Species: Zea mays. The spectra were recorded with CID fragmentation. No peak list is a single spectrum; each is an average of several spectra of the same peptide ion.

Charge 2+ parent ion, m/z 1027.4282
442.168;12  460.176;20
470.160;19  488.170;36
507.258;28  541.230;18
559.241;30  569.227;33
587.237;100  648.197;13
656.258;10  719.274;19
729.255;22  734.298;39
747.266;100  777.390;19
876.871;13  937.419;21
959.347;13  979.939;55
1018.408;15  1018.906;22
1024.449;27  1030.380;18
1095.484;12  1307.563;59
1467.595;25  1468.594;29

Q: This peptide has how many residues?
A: 18 residues.

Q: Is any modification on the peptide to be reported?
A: Yes. Mods: carbamidomethylation on C6 and carbamidomethylation on C11.

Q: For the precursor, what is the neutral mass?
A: 2052.842 Da, found by subtracting 1.00728 from the m/z and multiplying the difference by 2.

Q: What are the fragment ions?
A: 507.258 -> y4, 777.390 -> y7, 937.419 -> y8, 1024.449 -> y9, 1095.484 -> y10, 1307.563 -> y12, 1467.595 -> y13, 734.298 -> y13++, 876.871 -> y15++, 488.170 -> b4, 587.237 -> b5, 747.266 -> b6, 959.347 -> b8, 1030.380 -> b9, 470.160 -> b4-H2O, 569.227 -> b5-H2O, 729.255 -> b6-H2O, 460.176 -> a4, 559.241 -> a5, 719.274 -> a6, 1018.408 -> parent-H2O++, 1018.906 -> parent-NH3++, 1468.594 -> y13 isotope

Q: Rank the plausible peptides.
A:
* EGDWVC[+57.0215]PDASC[+57.0215]GNVNFAR - 0.99

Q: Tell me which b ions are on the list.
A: b4, b5, b6, b8 and b9.

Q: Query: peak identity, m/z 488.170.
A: For m/z 488.170, the assignment is b4: the first 4 residues (EGDW), charge 1+.

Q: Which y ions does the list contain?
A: y4, y7, y8, y9, y10, y12, y13 and y15.

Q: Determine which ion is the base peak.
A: It is b6 at m/z 747.266: the first 6 residues (EGDWVC), charge 1+.